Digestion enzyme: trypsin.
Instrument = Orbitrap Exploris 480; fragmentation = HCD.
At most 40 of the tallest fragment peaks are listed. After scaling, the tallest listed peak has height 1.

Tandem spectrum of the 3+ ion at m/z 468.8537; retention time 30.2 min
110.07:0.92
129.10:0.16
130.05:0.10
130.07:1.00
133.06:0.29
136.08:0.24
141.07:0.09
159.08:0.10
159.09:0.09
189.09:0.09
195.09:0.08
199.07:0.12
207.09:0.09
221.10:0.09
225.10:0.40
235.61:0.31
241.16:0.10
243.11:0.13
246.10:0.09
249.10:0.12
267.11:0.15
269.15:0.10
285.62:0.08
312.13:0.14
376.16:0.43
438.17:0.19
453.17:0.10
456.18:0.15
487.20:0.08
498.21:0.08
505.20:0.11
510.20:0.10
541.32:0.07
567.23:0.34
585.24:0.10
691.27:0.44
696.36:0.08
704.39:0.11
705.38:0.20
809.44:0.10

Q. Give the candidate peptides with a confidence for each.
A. HSSWSEGEEHGY
Posterior probability: 99%

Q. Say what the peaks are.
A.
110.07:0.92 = H immonium
129.10:0.16 = unassigned
130.05:0.10 = unassigned
130.07:1.00 = unassigned
133.06:0.29 = unassigned
136.08:0.24 = Y immonium
141.07:0.09 = unassigned
159.08:0.10 = unassigned
159.09:0.09 = W immonium
189.09:0.09 = unassigned
195.09:0.08 = int(HG)
199.07:0.12 = unassigned
207.09:0.09 = b2-18
221.10:0.09 = unassigned
225.10:0.40 = b2
235.61:0.31 = unassigned
241.16:0.10 = unassigned
243.11:0.13 = unassigned
246.10:0.09 = unassigned
249.10:0.12 = int(EH-18)
267.11:0.15 = int(EH)
269.15:0.10 = unassigned
285.62:0.08 = unassigned
312.13:0.14 = b3
376.16:0.43 = y3
438.17:0.19 = unassigned
453.17:0.10 = int(GEEH)
456.18:0.15 = unassigned
487.20:0.08 = y4-18
498.21:0.08 = b4
505.20:0.11 = y4
510.20:0.10 = unassigned
541.32:0.07 = unassigned
567.23:0.34 = b5-18
585.24:0.10 = b5
691.27:0.44 = y6
696.36:0.08 = unassigned
704.39:0.11 = unassigned
705.38:0.20 = unassigned
809.44:0.10 = unassigned